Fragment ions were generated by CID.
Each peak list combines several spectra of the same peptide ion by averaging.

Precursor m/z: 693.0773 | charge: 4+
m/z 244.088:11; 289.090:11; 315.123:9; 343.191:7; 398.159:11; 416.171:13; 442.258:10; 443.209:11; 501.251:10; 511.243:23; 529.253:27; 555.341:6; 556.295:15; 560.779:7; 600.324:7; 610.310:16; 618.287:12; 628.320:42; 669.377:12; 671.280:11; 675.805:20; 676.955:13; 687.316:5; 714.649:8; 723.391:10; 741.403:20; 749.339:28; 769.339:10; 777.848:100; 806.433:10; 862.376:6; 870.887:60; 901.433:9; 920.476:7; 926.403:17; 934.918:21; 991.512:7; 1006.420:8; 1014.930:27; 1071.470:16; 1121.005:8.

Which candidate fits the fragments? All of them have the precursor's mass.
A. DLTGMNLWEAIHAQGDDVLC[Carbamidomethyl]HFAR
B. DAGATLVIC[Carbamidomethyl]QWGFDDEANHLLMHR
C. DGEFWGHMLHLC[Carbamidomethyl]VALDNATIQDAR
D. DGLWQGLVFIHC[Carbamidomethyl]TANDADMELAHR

Option B. b and y ions matched: 0 for A, 25 for B, 0 for C and 1 for D.

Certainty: 0.99
Fragment ions: 777.848: y(13)^2; 870.887: y(14)^2; 628.320: b(7); 749.339: y(12)^2; 1014.930: y(16)^2; 529.253: b(6); 511.243: b(6)-H2O; 934.918: y(15)^2; 675.805: y(11)^2; 741.403: b(8); 926.403: y(15)-NH3^2; 1071.470: y(17)^2; 610.310: b(7)-H2O; 556.295: y(4); 416.171: b(5); 676.955: y(16)^3; 669.377: y(5); 618.287: y(10)^2; 443.209: y(3); 244.088: b(3); 398.159: b(5)-H2O; 289.090: int(C[Carbamidomethyl]Q); 723.391: b(8)-H2O; 806.433: y(6); 769.339: y(13)-NH3^2; 901.433: b(9); 315.123: b(4); 1006.420: y(16)-NH3^2; 1121.005: y(18)^2; 714.649: y(17)^3; 920.476: y(7); 560.779: y(9)^2; 343.191: int(GATL); 600.324: a(7); 991.512: y(8); 862.376: y(14)-NH3^2